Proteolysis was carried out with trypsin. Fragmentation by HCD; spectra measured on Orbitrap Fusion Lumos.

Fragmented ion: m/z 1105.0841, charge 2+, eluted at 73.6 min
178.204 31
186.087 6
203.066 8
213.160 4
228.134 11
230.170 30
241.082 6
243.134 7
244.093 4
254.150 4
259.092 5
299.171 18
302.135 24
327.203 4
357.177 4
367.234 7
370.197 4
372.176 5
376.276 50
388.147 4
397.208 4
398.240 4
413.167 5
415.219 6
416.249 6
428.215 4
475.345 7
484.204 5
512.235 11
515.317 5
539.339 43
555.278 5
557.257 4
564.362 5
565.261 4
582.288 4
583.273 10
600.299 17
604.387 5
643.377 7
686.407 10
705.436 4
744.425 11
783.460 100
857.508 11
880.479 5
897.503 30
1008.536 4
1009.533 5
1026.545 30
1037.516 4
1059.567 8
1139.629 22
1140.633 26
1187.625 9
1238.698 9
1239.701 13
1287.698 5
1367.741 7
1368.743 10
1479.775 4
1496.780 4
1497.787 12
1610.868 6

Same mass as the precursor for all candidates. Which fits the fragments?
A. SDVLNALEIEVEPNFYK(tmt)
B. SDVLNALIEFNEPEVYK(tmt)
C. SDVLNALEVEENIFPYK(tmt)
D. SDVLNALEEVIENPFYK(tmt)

D, sequence SDVLNALEEVIENPFYK(tmt). Count the b and y ions that match: 11 for A, 7 for B, 10 for C and 14 for D.

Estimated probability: 0.99
Annotated peaks: 376.276: y1 +K(tmt), 539.339: y2 +Y, 686.407: y3 +F, 783.460: y4 +P, 897.503: y5 +N, 1026.545: y6 +E, 1139.629: y7 +I, 1238.698: y8 +V, 1367.741: y9 +E, 1496.780: y10 +E, 203.066: b2 +SD, 302.135: b3 +V, 415.219: b4 +L, 600.299: b6 +NA, 880.479: y5-17, 1008.536: y6-18, 397.208: b4-18, 512.235: b5-17, 582.288: b6-18, 583.273: b6-17, 186.087: internal-NA, 213.160: internal-VL, 228.134: internal-LN, 241.082: internal-EE-18, 243.134: internal-LE, 244.093: internal-EN, 259.092: internal-EE, 299.171: internal-LNA, 327.203: internal-VLN, 357.177: internal-IEN, 372.176: internal-LEE, 398.240: internal-VLNA, 428.215: internal-NALE, 230.170: cleaved tag, 1009.533: y6-18 iso1, 1140.633: y7 iso1, 1239.701: y8 iso1, 1368.743: y9 iso1